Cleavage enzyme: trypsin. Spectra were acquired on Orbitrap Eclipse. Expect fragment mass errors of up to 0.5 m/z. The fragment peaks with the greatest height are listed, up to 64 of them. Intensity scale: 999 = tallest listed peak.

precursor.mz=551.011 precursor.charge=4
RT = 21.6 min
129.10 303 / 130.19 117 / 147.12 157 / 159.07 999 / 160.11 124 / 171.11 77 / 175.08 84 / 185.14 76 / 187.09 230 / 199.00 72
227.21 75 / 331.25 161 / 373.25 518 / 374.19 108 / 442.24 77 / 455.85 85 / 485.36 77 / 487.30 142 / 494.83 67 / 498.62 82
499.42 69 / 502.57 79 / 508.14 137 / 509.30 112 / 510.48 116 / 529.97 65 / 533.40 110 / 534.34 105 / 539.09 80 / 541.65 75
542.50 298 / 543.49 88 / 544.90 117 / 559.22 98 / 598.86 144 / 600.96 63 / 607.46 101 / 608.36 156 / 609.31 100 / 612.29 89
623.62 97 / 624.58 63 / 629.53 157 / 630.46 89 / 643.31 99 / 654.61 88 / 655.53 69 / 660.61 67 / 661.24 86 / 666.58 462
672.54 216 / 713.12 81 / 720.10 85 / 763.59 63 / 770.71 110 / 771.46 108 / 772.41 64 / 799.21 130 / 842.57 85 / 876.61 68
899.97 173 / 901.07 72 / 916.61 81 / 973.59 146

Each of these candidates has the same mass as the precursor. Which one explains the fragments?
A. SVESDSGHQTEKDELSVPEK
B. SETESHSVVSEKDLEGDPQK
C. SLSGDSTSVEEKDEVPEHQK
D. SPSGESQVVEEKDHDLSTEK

Result: A, SVESDSGHQTEKDELSVPEK.

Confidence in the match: 0.99
Peak labels: 147.12 y1+ +K | 373.25 y3+ +PE | 559.22 y5+ +SV | 916.61 y8+ +DEL | 770.71 y13++ | 842.57 y15++ +SG | 899.97 y16++ +D | 187.09 b2+ +SV | 643.31 b12++ | 129.10 y1-H2O+ | 666.58 y18-H2O+++ | 159.07 a2+ | 672.54 y6+ or y18+++ | 799.21 y14++ or b8+ | 374.19 y3+ isotope